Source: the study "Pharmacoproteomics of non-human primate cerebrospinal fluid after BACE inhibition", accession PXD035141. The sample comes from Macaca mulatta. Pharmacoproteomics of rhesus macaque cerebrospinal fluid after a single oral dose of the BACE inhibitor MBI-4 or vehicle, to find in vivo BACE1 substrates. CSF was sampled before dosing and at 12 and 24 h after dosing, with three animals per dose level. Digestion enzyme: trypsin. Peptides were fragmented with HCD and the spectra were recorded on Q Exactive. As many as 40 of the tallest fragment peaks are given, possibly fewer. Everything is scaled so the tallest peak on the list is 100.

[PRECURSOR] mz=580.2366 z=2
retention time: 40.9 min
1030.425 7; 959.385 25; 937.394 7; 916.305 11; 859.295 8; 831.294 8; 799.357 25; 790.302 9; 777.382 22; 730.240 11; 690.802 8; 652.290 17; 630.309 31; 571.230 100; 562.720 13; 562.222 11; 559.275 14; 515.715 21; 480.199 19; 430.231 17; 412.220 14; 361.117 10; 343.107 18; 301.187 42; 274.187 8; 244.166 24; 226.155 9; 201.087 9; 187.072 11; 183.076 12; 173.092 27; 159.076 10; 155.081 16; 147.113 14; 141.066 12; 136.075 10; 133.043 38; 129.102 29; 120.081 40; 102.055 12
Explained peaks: nothing assigned
Best hit: unidentified
Neutral mass: 1158.459 Da